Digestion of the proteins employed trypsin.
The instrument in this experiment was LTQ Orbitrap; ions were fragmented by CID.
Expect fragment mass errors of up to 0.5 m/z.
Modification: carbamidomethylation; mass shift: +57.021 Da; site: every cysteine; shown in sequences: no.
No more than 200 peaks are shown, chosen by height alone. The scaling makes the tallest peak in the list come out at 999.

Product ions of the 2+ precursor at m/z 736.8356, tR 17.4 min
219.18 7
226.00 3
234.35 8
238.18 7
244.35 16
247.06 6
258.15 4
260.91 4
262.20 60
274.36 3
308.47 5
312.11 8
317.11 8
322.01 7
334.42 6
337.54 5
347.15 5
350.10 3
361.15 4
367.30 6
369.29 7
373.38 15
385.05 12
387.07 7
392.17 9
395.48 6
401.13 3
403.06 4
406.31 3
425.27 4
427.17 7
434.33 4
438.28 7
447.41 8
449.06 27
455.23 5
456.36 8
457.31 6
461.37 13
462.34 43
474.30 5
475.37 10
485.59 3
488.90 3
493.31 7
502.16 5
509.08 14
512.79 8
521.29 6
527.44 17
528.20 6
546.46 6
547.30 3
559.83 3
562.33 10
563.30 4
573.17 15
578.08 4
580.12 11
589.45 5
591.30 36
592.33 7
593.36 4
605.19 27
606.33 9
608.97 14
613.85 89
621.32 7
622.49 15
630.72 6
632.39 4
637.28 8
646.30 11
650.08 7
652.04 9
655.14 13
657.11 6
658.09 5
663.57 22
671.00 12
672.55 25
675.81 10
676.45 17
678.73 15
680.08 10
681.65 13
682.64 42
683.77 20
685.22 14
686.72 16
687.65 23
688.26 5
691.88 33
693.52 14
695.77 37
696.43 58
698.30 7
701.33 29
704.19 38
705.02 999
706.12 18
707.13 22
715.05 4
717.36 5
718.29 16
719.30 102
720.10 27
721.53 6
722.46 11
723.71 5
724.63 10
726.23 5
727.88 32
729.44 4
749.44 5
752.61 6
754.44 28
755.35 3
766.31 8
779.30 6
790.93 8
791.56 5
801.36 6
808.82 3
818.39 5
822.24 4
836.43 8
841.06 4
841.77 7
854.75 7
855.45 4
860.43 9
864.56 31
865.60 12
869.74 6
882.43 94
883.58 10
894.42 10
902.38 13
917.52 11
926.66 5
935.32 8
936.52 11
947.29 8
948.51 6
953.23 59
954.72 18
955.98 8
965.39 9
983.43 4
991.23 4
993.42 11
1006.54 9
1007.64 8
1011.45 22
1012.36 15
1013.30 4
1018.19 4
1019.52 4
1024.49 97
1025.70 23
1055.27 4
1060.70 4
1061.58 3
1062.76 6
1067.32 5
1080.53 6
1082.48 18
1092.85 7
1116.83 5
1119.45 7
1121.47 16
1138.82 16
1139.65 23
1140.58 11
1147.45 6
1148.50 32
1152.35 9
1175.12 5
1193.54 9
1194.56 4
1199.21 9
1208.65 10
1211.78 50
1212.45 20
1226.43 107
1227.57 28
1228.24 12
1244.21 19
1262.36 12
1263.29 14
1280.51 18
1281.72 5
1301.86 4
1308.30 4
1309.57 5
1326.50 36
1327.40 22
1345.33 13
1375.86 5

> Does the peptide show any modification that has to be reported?
Yes, list oxidation on M1.

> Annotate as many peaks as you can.
| m/z | ion |
|---|---|
| 262.20 | y2 |
| 449.06 | b4 |
| 462.34 | y4 |
| 613.85 | y11(2+) |
| 663.57 | y12(2+) |
| 701.33 | b7-H2O |
| 719.30 | b7 |
| 727.88 | parent-H2O(2+) |
| 754.44 | y6 |
| 755.35 | y6 M+1 |
| 882.43 | y7 or b8 |
| 1011.45 | b9 |
| 1012.36 | b9 M+1 |
| 1024.49 | y9 |
| 1139.65 | y10 |
| 1140.58 | y10 M+1 |
| 1211.78 | b11 |
| 1226.43 | y11 |
| 1227.57 | y11 M+1 |
| 1326.50 | b12 |
| 1327.40 | b12 M+1 |

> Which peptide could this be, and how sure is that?
M[Oxidation]VSDAAKYEAEDK
Confidence in the match: 99%

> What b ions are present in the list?
b4, b7, b9, b11 and b12.

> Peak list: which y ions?
y2, y4, y6, y9, y10, y11 and y12.

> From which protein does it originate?
Heat shock 70 kDa protein 4 (P11145), residues 521 to 533; the same sequence is also encoded elsewhere (other genes: 1).